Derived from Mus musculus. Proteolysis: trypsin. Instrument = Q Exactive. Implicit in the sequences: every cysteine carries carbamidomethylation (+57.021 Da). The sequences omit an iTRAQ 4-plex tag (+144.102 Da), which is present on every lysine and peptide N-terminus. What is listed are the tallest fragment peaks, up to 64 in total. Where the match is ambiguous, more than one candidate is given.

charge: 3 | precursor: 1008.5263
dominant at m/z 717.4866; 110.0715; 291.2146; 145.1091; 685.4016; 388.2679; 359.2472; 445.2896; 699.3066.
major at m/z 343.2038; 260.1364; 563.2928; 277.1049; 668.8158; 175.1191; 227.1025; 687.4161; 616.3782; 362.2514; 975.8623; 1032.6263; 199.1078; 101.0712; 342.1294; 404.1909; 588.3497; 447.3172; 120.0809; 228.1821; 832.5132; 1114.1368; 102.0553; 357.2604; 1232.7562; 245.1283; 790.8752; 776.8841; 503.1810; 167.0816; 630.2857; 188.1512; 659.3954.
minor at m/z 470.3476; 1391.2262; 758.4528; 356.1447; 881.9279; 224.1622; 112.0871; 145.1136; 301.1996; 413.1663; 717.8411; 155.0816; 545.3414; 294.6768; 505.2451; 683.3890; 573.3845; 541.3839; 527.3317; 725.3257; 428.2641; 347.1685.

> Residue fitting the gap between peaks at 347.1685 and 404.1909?
Observed difference: 57.0224. Matching residue: glycine (G). Residue mass: 57.0215.

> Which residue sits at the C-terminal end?
Lysine, i.e. K.

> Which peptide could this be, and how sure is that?
DSGPES(+79.97)PGRTPEPFLSLSLDKGPK [near certain, 99%]

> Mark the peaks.
717.49 (y4), 291.21 (y1), 145.11 (intact tag), 388.27 (y2), 359.25 (y4²⁺), 445.29 (y3), 699.31 (b6-H3PO4), 260.14 (b1), 668.82 (b12-H3PO4²⁺), 975.86 (precursor-H3PO4³⁺), 1032.63 (y7), 404.19 (b3), 588.35 (int. SLDK), 120.08 (Imm-F), 832.51 (y5), 1114.14 (y18²⁺), 102.06 (Imm-E), 1232.76 (y9), 790.88 (b14-H3PO4²⁺), 630.29 (b5), 112.09 (Imm-R-NH3), 505.25 (b9-H3PO4²⁺), 428.26 (y3-NH3), 347.17 (b2)

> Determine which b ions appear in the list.
b1, b2, b3 and b5.

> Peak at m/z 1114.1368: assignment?
m/z 1114.1368 corresponds to y18²⁺, i.e. the last 18 residues (PGRTPEPFLSLSLDKGPK), charge 2+.

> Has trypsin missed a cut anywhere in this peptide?
Yes, 2: after R9 and K21.

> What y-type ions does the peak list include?
y1, y2, y3, y4, y5, y7, y9 and y18.